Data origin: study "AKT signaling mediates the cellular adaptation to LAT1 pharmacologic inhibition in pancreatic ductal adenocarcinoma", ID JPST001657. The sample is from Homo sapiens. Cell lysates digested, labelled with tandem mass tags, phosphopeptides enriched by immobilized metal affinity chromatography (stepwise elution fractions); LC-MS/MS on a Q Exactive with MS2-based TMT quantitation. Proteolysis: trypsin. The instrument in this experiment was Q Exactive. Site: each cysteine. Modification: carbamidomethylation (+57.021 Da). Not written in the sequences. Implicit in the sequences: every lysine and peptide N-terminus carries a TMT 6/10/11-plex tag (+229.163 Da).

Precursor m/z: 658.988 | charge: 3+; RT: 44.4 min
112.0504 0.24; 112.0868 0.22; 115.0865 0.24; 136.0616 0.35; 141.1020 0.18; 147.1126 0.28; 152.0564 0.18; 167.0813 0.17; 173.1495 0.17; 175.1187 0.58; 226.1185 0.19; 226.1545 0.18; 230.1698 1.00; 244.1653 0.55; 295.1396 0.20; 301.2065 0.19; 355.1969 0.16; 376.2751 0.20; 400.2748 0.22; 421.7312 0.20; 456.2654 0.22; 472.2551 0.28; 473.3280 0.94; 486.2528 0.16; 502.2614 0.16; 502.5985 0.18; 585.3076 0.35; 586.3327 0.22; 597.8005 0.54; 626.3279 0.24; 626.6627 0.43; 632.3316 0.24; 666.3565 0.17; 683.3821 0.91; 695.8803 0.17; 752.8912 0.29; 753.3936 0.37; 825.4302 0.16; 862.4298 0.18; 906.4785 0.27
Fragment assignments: 230.1698 [intact tag]; 683.3821 [y6]; 175.1187 [y1]; 597.8005 [b9-H3PO4++]; 626.6627 [prec-H3PO4+++ M+1]; 585.3076 [b3]; 472.2551 [y4-NH3]; 906.4785 [y9-H3PO4]; 626.3279 [prec-H3PO4+++]; 112.0868 [imm(R-NH3)]; 586.3327 [y5]; 456.2654 [b2]; 421.7312 [b5++]; 666.3565 [y6-NH3]; 825.4302 [b5-NH3]; 486.2528 [b6++]
Best match: PEETREPGS[Phospho]PPSVQR 99%
PTMs: phosphorylation on S9
Molecular formula: C77[13C]4H133N23[15N]O31P
Calculated monoisotopic mass: 1973.9411 Da
Matched intensity: 49%
Protein match: Coiled-coil domain-containing protein 86 (CCDC86, Q9H6F5)
Organism: Homo sapiens
Termini: one end was not made by the enzyme